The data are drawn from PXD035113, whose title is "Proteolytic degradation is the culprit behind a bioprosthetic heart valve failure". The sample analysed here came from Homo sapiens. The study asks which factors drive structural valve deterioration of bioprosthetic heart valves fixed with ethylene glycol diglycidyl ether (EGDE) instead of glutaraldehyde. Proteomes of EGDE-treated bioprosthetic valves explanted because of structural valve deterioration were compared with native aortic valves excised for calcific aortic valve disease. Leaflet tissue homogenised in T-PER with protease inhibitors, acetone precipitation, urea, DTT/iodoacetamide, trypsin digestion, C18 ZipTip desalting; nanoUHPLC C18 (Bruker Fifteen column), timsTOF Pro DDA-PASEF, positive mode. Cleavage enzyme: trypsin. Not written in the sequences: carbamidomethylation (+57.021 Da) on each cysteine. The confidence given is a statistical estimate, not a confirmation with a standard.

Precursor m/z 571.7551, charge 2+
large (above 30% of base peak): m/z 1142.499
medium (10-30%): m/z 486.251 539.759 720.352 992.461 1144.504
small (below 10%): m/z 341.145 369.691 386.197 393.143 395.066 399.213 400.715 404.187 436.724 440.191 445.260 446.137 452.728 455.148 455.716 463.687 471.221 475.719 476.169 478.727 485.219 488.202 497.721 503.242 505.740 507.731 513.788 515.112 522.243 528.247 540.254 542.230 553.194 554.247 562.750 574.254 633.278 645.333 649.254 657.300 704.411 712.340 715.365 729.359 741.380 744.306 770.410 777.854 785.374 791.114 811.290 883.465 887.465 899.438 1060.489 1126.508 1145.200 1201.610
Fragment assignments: {"720.352": "y6", "539.759": "p-CH4SO^2+", "486.251": "y4", "562.750": "p-H2O^2+", "399.213": "y3", "475.719": "y8-H2O^2+", "528.247": "y9^2+", "744.306": "b7"}
Proposed peptides: {"SSM(+15.99)TPHSHSR": 0.40, "other": 0.60}
Observed mass: 1141.496 Da